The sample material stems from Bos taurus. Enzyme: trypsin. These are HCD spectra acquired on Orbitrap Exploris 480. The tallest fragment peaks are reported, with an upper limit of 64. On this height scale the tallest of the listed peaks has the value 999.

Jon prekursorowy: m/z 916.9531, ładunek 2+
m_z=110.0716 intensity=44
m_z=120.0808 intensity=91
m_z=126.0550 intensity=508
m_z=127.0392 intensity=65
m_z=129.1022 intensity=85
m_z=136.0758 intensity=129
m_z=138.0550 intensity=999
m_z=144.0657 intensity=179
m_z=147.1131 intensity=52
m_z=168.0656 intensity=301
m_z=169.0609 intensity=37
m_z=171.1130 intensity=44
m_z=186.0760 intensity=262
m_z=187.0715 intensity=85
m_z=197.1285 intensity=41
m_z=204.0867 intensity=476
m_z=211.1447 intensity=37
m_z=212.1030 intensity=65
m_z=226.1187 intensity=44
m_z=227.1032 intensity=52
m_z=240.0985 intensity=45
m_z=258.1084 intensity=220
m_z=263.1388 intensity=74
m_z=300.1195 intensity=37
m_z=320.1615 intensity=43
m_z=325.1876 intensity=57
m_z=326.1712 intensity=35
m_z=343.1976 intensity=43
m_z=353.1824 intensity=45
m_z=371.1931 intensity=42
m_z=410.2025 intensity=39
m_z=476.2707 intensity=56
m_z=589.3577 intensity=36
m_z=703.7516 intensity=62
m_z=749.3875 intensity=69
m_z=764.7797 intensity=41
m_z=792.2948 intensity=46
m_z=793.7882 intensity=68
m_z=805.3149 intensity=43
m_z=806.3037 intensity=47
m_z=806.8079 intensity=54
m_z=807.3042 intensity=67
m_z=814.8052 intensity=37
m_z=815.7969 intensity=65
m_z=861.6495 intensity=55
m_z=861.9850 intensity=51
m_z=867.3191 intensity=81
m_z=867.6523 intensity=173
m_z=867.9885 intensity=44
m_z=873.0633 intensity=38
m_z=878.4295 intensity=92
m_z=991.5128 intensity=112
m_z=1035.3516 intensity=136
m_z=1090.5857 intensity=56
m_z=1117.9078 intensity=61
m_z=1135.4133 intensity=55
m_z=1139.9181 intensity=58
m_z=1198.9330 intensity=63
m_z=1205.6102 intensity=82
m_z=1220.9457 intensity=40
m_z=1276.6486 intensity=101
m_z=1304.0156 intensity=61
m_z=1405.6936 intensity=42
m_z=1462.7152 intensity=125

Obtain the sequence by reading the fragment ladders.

Given a precursor m/z of 916.9531 and a charge of 2+, the neutral mass equals 1831.892 Da.

Take water plus a proton (19.018) as the start and read the y series from the C-terminus:
y1 147.1131: +128.0953 = K
y(n) 476.2707: +329.1576 = an unresolved gap
y(n) 589.3577: +113.0870 = L/I
y(n) 749.3875: +160.0298 = C(+57.02)
y(n) 878.4295: +129.0420 = E
y(n) 991.5128: +113.0833 = L/I
y(n) 1090.5857: +99.0729 = V
y(n) 1205.6102: +115.0245 = D
y(n) 1276.6486: +71.0384 = A
y(n) 1405.6936: +129.0450 = E
y(n) 1462.7152: +57.0216 = G
Interval from the last y ion to the full peptide (MH+): 370.18 = an unresolved gap

Starting from a proton (1.007), the b series reads from the N-terminus:
b(n) 187.0715: +186.0642 = a gap consistent with W, or A + D, or E + G
b(n) 258.1084: +71.0369 = A
b(n) 371.1931: +113.0847 = L/I

Putting the steps together: <gap 186.0642>ALGEADVLEC[+57.0215]L<gap 329.1576>K. This is not a full sequence. L is written for L/I.

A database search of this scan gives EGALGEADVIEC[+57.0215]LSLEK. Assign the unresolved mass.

The gap of 186.0642 is EG, calculated 186.064.
The gap of 329.1576 is SLE, calculated 329.159.
Total: 1831.887 Da calculated, 1831.892 Da from the precursor.

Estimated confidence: 99%
Explained peaks: {"129.1022": "y1-H2O", "147.1131": "y1", "169.0609": "b2-H2O", "187.0715": "b2", "240.0985": "b3-H2O", "258.1084": "b3", "343.1976": "a4", "353.1824": "b4-H2O", "371.1931": "b4", "410.2025": "b5-H2O", "476.2707": "y4", "589.3577": "y5", "749.3875": "y6", "878.4295": "y7", "991.5128": "y8", "1090.5857": "y9", "1205.6102": "y10", "1276.6486": "y11", "1405.6936": "y12", "1462.7152": "y13"}